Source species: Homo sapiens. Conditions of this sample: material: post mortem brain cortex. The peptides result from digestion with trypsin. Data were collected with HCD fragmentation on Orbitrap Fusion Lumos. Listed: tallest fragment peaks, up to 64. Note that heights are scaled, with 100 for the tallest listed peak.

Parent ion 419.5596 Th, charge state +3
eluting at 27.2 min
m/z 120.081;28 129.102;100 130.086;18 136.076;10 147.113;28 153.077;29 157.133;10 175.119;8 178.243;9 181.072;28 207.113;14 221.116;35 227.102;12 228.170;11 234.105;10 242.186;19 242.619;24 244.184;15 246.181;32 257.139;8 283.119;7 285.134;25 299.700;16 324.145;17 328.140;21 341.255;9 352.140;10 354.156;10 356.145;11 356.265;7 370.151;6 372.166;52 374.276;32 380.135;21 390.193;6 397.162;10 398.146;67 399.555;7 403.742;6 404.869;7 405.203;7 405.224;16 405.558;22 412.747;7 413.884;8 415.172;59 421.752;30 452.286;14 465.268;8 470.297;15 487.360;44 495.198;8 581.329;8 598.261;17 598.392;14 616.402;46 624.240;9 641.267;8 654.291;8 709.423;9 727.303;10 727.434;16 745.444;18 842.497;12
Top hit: [Carbamyl]-HFSPEELKVK
Reliability: fairly confident, 90%
PTMs: carbamylation on the N-terminus | Calculated monoisotopic mass: 1255.6561 Da | Precursor mass error: +0.7 ppm | Matched intensity: 59% | Bonds covered: 9 of 9 | Protein match: Alpha-crystallin B chain (CRYAB, P02511)
Identified fragments:
* 129.102 = y1-H2O
* 415.172 = b3
* 616.402 = y5
* 487.360 = y4
* 246.181 = y2
* 374.276 = y3
* 421.752 = y7 2+
* 153.077 = a1
* 120.081 = imm(F)
* 147.113 = y1
* 181.072 = b1
* 328.140 = b2
* 242.186 = int LK
* 745.444 = y6
* 130.086 = y1-NH3
* 727.434 = y6-H2O
* 299.700 = y5-H2O 2+
* 470.297 = int ELKV
* 244.184 = y4 2+
* 598.392 = y5-H2O
* 227.102 = int PE
* 842.497 = y7
* 356.145 = int PEE
* 228.170 = y2-H2O
* 397.162 = b3-H2O
* 341.255 = int LKV
* 641.267 = b5
* 465.268 = y8 2+
* 413.884 = prec-NH3 3+
* 356.265 = y3-H2O
* 412.747 = y7-H2O 2+